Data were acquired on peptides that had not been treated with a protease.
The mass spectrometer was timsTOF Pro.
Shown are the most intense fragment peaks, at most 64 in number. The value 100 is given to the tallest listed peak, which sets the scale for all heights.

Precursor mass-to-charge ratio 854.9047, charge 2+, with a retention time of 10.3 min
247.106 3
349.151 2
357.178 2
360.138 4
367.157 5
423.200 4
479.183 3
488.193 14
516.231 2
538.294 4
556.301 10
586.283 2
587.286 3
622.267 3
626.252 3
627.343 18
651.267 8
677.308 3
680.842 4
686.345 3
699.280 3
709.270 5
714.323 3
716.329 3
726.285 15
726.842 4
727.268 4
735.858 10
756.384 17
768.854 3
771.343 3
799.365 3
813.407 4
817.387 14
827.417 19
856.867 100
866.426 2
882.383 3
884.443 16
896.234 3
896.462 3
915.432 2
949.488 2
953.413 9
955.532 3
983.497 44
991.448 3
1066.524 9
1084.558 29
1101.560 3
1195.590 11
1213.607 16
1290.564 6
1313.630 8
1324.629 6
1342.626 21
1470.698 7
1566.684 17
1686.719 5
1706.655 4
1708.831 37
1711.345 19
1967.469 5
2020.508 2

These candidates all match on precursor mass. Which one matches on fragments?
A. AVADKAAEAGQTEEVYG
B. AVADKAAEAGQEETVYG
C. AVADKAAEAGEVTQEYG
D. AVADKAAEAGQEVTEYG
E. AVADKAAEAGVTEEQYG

E = AVADKAAEAGVTEEQYG. Looking at matched b and y ions, we get 11 for A, 11 for B, 12 for C, 11 for D and 17 for E.

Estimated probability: 0.99
Explained peaks: [(349.15, "y3-H2O"), (357.18, "b4"), (360.14, "int. TEE"), (367.16, "y3"), (479.18, "y4-NH3"), (488.19, "int. TEEQ"), (538.29, "b6-H2O"), (556.30, "b6"), (627.34, "b7"), (709.27, "y6-NH3"), (726.29, "y6"), (726.84, "b15-H2O 2+"), (735.86, "b15 2+"), (756.38, "b8"), (817.39, "b16 2+"), (827.42, "b9"), (866.43, "b10-H2O"), (882.38, "y8"), (884.44, "b10"), (953.41, "y9"), (983.50, "b11"), (1084.56, "b12"), (1195.59, "b13-H2O"), (1213.61, "b13"), (1324.63, "b14-H2O"), (1342.63, "b14"), (1470.70, "b15")]